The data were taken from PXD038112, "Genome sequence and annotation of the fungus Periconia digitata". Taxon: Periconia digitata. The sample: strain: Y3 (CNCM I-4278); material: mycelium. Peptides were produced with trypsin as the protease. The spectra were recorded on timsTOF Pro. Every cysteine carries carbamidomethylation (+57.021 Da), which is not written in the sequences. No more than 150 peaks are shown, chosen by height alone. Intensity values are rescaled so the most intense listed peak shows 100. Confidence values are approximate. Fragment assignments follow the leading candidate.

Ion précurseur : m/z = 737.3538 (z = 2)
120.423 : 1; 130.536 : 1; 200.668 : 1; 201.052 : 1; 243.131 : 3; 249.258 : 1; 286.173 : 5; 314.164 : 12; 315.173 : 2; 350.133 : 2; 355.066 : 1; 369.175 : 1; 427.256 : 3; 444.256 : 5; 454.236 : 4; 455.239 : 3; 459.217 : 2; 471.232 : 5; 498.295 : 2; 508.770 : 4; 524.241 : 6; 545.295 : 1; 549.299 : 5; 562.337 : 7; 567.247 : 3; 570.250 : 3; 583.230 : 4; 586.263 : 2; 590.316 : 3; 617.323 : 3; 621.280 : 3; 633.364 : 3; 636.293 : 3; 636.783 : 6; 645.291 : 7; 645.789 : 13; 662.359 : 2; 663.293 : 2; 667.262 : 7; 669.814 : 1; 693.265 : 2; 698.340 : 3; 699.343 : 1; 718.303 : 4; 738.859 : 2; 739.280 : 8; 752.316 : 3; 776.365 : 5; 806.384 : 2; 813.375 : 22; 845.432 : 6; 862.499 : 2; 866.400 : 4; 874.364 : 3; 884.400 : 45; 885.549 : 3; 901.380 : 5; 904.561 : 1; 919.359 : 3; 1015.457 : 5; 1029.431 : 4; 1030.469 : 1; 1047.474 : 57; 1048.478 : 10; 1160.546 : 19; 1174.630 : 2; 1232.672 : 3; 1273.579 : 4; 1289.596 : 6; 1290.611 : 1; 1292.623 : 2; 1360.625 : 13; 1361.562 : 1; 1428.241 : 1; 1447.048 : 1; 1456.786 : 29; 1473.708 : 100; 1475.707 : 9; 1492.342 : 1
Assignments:
286.173: a3
314.164: b3
350.133: internal YAD
427.256: b4
524.241: y9++
567.247: y5-H2O
590.316: b5
636.293: y11-H2O++
636.783: y11-NH3++
645.291: y11++
698.340: y6
699.343: y6 isotope
776.365: b7
813.375: y7
866.400: y8-H2O
884.400: y8
1047.474: y9
1048.478: y9 isotope
1160.546: y10
1289.596: y11
1360.625: y12
1473.708: prec
Match: LAELYADLDDAHK (99%)
Monoisotopic mass: 1472.7147 Da | Precursor error: -14.7 ppm | Backbone bonds with an ion: 7 of 12 | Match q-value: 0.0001 | Protein match: Uncharacterized protein (PDIGIT_LOCUS12165, A0A9W4UQ99) | Position in protein: 99-111